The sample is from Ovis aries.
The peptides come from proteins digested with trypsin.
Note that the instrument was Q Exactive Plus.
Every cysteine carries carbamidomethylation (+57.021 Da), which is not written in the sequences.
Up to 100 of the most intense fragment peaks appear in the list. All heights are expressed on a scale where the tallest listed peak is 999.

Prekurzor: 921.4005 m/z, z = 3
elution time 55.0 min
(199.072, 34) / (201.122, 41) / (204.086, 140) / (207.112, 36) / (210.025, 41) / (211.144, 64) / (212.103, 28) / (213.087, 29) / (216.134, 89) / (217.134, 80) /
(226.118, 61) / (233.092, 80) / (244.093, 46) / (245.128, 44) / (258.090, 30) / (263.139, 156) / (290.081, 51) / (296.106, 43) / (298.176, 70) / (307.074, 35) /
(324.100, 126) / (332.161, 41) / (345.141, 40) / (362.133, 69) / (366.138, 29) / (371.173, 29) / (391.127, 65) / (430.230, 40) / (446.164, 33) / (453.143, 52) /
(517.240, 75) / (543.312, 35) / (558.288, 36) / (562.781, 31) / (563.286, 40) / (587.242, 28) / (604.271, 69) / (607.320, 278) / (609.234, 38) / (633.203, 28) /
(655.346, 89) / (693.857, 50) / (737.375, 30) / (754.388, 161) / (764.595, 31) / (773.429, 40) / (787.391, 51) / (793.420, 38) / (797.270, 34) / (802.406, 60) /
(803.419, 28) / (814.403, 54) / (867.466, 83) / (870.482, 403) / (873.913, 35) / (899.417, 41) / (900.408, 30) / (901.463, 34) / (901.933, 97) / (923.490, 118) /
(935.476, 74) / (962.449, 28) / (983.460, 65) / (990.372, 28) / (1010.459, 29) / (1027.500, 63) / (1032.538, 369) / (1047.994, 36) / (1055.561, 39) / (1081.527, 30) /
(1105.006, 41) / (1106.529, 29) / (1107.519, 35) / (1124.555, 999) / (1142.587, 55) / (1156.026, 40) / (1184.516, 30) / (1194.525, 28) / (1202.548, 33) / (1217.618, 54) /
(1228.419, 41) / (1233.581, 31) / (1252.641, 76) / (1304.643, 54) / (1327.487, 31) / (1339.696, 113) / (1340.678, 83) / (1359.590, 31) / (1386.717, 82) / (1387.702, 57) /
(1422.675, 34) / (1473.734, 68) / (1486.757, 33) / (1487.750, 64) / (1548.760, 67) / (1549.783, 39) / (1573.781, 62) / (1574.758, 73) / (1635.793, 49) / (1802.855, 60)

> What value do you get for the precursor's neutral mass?
2761.180 Da, i.e. (m/z − 1.00728) × 3.

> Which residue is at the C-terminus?
Arginine, i.e. R.

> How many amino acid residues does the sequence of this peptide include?
The peptide has 23 residues.

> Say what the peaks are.
y5: 607.320
y6: 754.388
y7: 867.466
y8: 1027.500
y9: 1124.555
y9²⁺: 562.781
y10: 1252.641
y11: 1339.696
y12: 1486.757
y13: 1573.781
y13²⁺: 787.391
y16: 1802.855
y16²⁺: 901.933
y17²⁺: 983.460
y18²⁺: 1047.994
y19²⁺: 1105.006
b2: 324.100
b3: 453.143
b6: 797.270
y9-NH3: 1107.519
a2: 296.106
internal ETN: 345.141
internal PCI: 371.173
internal CET: 391.127
y9²⁺ 13C: 563.286

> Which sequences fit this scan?
#1 YCETNEYGGN[Deamidated]SFSKPCIFPATYR - 95%

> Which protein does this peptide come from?
Epididymal sperm binding protein 1 (ELSPBP1, A0AC11CZ01), residues 144 to 166; the same sequence is also encoded elsewhere (other genes: 1).